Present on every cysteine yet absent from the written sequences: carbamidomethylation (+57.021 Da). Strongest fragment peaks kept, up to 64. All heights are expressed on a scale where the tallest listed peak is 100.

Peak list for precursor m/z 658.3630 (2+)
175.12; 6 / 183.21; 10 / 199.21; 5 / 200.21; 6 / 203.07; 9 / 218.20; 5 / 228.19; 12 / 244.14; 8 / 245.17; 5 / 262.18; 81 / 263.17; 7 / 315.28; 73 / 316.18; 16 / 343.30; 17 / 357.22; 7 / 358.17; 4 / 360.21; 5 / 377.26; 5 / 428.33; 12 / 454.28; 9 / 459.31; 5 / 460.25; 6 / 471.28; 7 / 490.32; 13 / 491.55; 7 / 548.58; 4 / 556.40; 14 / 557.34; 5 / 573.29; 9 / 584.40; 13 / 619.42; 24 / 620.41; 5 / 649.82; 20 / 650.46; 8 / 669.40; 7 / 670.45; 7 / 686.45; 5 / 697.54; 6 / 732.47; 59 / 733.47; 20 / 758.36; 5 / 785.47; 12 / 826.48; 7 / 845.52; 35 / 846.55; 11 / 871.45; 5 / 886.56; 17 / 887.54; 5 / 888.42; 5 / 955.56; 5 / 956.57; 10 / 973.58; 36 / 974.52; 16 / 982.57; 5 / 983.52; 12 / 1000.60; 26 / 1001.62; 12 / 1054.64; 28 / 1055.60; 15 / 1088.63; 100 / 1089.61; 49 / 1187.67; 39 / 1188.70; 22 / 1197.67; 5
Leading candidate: KVDQILELDSR
Chance of being right: 0.99
PTMs: none; Molecular formula: C56H98N16O20; Calculated mass: 1314.7143 Da; Error: -2.2 ppm; Explained intensity: 74%; Backbone bonds with an ion: 10 of 10; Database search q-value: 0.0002
Matched peaks:
* 175.12 = y1+
* 200.21 = a2+
* 228.19 = b2+
* 244.14 = y2-H2O+
* 262.18 = y2+
* 315.28 = a3+
* 343.30 = b3+
* 360.21 = y3-NH3+
* 377.26 = y3+
* 454.28 = b4-NH3+
* 471.28 = b4+
* 490.32 = y4+
* 556.40 = a5+
* 584.40 = b5+
* 619.42 = y5+
* 620.41 = y5+ 13C
* 669.40 = a6+
* 697.54 = b6+
* 732.47 = y6+
* 733.47 = y6+ 13C
* 826.48 = b7+
* 845.52 = y7+
* 846.55 = y7+ 13C
* 955.56 = y8-H2O+
* 956.57 = y8-NH3+
* 973.58 = y8+
* 974.52 = y8+ 13C
* 1054.64 = b9+
* 1055.60 = b9+ 13C
* 1088.63 = y9+
* 1089.61 = y9+ 13C
* 1187.67 = y10+
* 1188.70 = y10+ 13C

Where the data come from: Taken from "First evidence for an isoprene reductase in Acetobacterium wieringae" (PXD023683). The sample: organism: enrichment culture (Acetobacterium wieringae and Comamonas sp.); material: cells; medium: H2/bicarbonate minimal medium; treatment: isoprene; time: 10 days. Digestion of the proteins employed trypsin. Setup: Orbitrap Fusion Lumos, HCD. Low-resolution MS/MS; allow 0.5 m/z on fragment masses.